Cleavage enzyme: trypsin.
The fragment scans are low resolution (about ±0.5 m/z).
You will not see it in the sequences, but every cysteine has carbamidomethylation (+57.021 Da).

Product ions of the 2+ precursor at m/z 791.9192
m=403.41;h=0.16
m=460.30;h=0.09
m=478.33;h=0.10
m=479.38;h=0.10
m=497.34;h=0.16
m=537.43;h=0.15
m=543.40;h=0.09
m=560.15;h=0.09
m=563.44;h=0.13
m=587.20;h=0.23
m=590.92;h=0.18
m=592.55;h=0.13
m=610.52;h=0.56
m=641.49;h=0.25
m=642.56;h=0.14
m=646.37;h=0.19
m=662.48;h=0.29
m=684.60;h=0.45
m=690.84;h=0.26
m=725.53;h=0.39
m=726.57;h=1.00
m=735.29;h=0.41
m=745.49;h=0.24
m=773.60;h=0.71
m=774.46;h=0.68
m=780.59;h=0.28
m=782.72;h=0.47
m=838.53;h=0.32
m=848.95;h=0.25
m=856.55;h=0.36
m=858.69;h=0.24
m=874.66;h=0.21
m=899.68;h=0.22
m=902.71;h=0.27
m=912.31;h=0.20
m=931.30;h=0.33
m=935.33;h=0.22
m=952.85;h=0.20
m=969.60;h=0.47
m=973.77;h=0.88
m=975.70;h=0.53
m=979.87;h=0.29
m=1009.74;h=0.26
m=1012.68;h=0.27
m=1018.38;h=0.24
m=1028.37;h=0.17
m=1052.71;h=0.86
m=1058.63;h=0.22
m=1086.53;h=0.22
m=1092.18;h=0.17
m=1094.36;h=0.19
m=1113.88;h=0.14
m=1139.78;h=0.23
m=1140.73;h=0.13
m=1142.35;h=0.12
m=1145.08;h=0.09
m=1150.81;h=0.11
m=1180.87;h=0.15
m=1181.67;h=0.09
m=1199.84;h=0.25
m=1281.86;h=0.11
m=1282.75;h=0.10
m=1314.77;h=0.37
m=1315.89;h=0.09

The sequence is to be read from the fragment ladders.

Precursor record: m/z 791.9192 | charge 2+ | neutral mass 1581.824 Da.

Stepping through the y ions from the C-terminus, beginning from water plus a proton (19.018):
y? 497.34: +478.32 = unidentified residues
y? 610.52: +113.18 = L/I
y? 725.53: +115.01 = D
y? 838.53: +113.00 = L/I
y? 1052.71: +214.18 = a gap that fits D + V, or L/I + T (order open)
y? 1180.87: +128.16 = K/Q
y? 1281.86: +100.99 = T
Going from the last y ion to the whole peptide (MH+): 300.97 = a gap that fits D + W (order open)

The b ladder begins at 1.007 (a proton) and is read from the N-terminus:
b? 403.41: +402.40 = unidentified residues
b? 646.37: +242.96 = a gap that fits D + K/Q, or E + N, or G + W, or R + S (order open)
b? 745.49: +99.12 = V
b? 858.69: +113.20 = L/I
b? 1199.84: +341.15 = unidentified residues
b? 1314.77: +114.93 = D
Between the last b ion and the whole peptide (MH+ - H2O): 250.05 = a gap that fits H + L/I, or S + Y (order open)

The complement of y 1052.71 lies 115.24 from b 646.37: D
The complement of y 497.34 lies 113.34 from b 1199.84: L/I

Partial sequence: [gap 300.97]T(K/Q)DVLDLLD[gap 250.05]. L stands for leucine or isoleucine, which have the same mass.

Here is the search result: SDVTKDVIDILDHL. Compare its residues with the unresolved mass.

SDV weighs 301.127, for the gap of 300.97.
HL weighs 250.143, for the gap of 250.05.
The peptide's calculated mass is 1581.825 Da.

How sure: 99%
Fragment assignments: 403.41 b4; 479.38 y4-H2O; 497.34 y4; 590.92 y10++; 610.52 y5; 641.49 y11++; 646.37 b6; 725.53 y6; 726.57 b13++; 745.49 b7; 782.72 prec-H2O++; 838.53 y7; 858.69 b8; 1052.71 y9; 1180.87 y10; 1181.67 y10 iso1; 1199.84 b11; 1281.86 y11; 1282.75 y11 iso1; 1314.77 b12; 1315.89 b12 iso1